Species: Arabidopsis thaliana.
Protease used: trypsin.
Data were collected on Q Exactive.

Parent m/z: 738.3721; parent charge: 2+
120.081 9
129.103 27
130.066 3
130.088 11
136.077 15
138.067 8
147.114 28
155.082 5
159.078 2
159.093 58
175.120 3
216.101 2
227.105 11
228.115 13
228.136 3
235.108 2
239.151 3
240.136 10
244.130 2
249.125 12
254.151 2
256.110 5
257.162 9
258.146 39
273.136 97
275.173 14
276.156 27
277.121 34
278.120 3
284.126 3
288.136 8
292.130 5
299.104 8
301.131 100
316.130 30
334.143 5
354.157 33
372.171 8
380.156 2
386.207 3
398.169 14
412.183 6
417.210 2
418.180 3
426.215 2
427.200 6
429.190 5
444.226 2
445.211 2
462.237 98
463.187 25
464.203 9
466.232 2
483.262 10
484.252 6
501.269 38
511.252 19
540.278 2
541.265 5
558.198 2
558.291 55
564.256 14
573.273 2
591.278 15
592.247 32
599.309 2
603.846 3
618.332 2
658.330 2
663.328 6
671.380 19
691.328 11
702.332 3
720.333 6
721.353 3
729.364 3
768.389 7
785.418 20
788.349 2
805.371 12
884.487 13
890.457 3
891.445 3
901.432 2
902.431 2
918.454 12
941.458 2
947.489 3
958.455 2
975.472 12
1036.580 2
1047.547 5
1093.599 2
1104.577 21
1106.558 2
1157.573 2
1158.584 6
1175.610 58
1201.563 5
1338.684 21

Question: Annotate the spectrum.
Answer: y1-H2O (129.103), y1-NH3 (130.088), Y immonium (136.077), y1 (147.114), internal GP (155.082), internal PE (227.105), internal NL (228.136), internal YA (235.108), y2-H2O (257.162), y2-NH3 (258.146), a2 (273.136), y2 (275.173), internal GPE (284.126), internal YAG (292.130), b2 (301.131), b3-H2O (354.157), b3 (372.171), y3-H2O (386.207), internal GPEQ (412.183), b4 (429.190), y4-H2O (483.262), y4-NH3 (484.252), y4 (501.269), y5-H2O (540.278), y5-NH3 (541.265), y5 (558.291), a5 (564.256), b5 (592.247), a6 (663.328), y6 (671.380), b6 (691.328), p-H2O(2+) (729.364), y7-NH3 (768.389), y7 (785.418), b7-NH3 (788.349), b7 (805.371), y8 (884.487), a8 (890.457), b8-NH3 (901.432), b8-NH3 13C (902.431), b8 (918.454), b9-NH3 (958.455), b9 (975.472), y9 (1047.547), y10 (1104.577), y11-NH3 (1158.584), y11 (1175.610), b11 (1201.563), y12 (1338.684)

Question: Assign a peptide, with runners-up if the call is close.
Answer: HYAGYVNLGPEQK
Est. probability: 99%
Other possibilities: none close

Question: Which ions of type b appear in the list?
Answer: b2, b3, b4, b5, b6, b7, b8, b9 and b11.

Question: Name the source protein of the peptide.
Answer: Serine carboxypeptidase-like 35 (SCPL35, Q9LEY1), residues 53 to 65; number of other genes with the same peptide: 3.